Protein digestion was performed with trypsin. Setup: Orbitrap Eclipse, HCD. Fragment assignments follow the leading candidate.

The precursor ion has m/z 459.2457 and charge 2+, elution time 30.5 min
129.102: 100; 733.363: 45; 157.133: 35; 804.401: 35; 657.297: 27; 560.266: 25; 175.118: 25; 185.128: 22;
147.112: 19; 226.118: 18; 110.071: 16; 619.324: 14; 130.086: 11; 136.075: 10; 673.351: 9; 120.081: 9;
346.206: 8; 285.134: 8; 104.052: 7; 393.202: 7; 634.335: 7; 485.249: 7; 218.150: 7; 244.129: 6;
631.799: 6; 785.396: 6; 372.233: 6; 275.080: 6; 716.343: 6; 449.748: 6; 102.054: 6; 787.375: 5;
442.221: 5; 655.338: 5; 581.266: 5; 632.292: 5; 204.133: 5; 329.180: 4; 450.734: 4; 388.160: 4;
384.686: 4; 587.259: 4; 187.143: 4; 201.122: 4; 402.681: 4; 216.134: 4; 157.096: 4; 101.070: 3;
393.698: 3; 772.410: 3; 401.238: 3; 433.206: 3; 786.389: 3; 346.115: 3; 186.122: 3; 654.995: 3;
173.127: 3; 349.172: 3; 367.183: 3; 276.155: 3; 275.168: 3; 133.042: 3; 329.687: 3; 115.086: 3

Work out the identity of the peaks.
129.102 is y1-H2O, 733.363 is y6, 157.133 is a2, 804.401 is y7, 185.128 is b2, 147.112 is y1, 619.324 is y5, 130.086 is y1-NH3, 346.206 is y3, 218.150 is y2, 716.343 is y6-NH3, 787.375 is y7-NH3, 329.180 is y3-NH3, 450.734 is parent-NH3++, 201.122 is y2-NH3, 101.070 is immonium Q, 346.115 is int ANC(cam), 367.183 is y6++, 133.042 is immonium C(cam)

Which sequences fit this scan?
LANC(cam)LQAK
How sure: very strong, 99%

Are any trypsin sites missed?
Zero missed sites.

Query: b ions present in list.
b2.

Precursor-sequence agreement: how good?
Error in ppm: -3.5 (calculated m/z 459.2473).

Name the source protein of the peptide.
Aldehyde dehydrogenase family 16 member A1 (Aldh16a1, G3I000), residues 68 to 75.